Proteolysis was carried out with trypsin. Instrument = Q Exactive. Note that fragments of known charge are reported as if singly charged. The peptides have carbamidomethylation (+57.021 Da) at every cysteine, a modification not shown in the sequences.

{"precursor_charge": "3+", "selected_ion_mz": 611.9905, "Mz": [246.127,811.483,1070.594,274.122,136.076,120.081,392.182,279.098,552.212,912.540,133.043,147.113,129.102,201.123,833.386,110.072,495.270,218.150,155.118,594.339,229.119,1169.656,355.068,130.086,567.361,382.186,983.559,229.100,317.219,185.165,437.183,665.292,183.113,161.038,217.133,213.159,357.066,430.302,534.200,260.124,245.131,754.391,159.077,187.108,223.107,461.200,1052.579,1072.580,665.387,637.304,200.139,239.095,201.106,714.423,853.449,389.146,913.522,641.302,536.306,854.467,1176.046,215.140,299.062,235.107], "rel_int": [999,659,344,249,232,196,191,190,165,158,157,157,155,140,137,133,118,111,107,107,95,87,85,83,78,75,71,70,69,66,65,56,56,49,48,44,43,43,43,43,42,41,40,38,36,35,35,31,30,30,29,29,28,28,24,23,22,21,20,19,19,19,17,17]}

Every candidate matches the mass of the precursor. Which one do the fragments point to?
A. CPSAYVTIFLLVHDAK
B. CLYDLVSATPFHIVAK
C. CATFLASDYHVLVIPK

Option: B; peptide: CLYDLVSATPFHIVAK.

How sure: 99%
Peak identities: Imm-H 110.072; Imm-F 120.081; y1-H2O 129.102; y1-NH3 130.086; a1 133.043; Imm-Y 136.076; y1 147.113; int. SA 159.077; int. LV-CO 185.165; int. VS 187.108; y2-H2O 200.139; y2-NH3 201.123; int. LV 213.159; y2 218.150; int. DL 229.119; a2 246.127; int. SAT 260.124; b2 274.122; int. YD 279.098; y3 317.219; int. PFH 382.186; int. LYD 392.182; y4 430.302; b3 437.183; int. PFHI 495.270; b4-H2O 534.200; b4 552.212; y5 567.361; int. PFHIV 594.339; a5 637.304; b5 665.292; y6 714.423; y7 811.483; b7-H2O 833.386; y8 912.540; y9 983.559; y10-H2O 1052.579; y10 1070.594; y11 1169.656